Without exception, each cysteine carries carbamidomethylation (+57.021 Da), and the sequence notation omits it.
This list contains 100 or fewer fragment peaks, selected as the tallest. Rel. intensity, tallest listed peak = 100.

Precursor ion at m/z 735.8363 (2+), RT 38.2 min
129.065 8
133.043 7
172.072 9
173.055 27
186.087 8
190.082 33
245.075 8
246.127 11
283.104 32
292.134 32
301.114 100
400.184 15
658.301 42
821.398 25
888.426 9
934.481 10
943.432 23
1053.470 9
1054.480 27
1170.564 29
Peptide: DGQVQDAVHTQCI
Confidence: 99%
Formula: C59H95N19O23S | Calculated monoisotopic mass: 1469.6569 Da | Intensity explained: 76% | Backbone bonds with an ion: 6 of 12 | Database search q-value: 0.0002 | Order not fixed by the main ion series: D1-G2, D6-V8, H9-Q11, C12-I13
Peak assignments:
| m/z | ion |
|---|---|
| 292.134 | y2+ |
| 658.301 | y5+ |
| 943.432 | y8+ |
| 1170.564 | y10+ |
| 173.055 | b2+ |
| 301.114 | b3+ |
| 400.184 | b4+ |
| 1053.470 | y9-H2O+ |
| 1054.480 | y9-NH3+ |
| 283.104 | b3-H2O+ |
| 186.087 | GQ internal |
| 133.043 | immonium C(cam) |

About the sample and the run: Biological source: Canis lupus familiaris. Serum-free media cleared by stepwise centrifugation and 0.22 µm filtration; sEVs pelleted by ultracentrifugation (P100); TCA precipitation; DTT/iodoacetic acid; trypsin; SCX and C18 tip cleanup; EASY-nLC 1200 with Q Exactive Plus, data-dependent MS/MS. The sample: strain: MDCK; material: small extracellular vesicles (100,000 g pellet) from conditioned medium; medium: culture medium without fetal bovine serum. For digestion, trypsin was used.